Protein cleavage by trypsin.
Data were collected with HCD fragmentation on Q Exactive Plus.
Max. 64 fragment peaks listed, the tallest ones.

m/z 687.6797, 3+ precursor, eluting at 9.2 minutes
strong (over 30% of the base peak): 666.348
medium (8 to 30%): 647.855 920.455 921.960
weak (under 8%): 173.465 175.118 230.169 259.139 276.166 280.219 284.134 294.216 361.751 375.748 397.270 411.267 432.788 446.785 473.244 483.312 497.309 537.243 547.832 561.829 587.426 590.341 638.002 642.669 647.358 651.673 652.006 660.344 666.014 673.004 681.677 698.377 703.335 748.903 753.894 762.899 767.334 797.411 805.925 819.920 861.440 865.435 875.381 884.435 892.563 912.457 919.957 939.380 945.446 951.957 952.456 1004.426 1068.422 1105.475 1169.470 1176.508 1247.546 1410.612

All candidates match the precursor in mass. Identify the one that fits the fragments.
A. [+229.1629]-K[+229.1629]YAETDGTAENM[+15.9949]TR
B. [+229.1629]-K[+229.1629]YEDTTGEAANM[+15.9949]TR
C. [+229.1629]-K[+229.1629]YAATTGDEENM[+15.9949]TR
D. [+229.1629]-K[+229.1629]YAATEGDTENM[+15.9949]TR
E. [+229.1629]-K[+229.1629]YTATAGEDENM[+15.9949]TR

Answer: D, [+229.1629]-K[+229.1629]YAATEGDTENM[+15.9949]TR. How many b and y ions does each candidate match? 10 for A, 8 for B, 16 for C, 20 for D and 10 for E.

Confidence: 99%
Peak labels: 175.12 y_1, 230.17 cleaved tag, 259.14 y_2-NH3, 276.17 y_2, 294.22 b_1++, 375.75 b_2++, 411.27 b_3++, 446.79 b_4++, 473.24 y_4-CH4SO, 497.31 b_5++, 537.24 y_4, 561.83 b_6++, 587.43 b_1, 590.34 b_7++, 647.86 b_8++, 666.35 prec-CH4SO+++, 681.68 prec-H2O+++, 698.38 b_9++, 703.34 y_6-CH4SO, 753.89 b_10-H2O++, 762.90 b_10++, 767.33 y_6, 819.92 b_11++, 875.38 y_8-CH4SO, 884.44 b_12-H2O++, 892.56 b_4, 939.38 y_8, 1004.43 y_9-CH4SO, 1068.42 y_9, 1105.48 y_10-CH4SO, 1169.47 y_10, 1176.51 y_11-CH4SO, 1247.55 y_12-CH4SO, 1410.61 y_13-CH4SO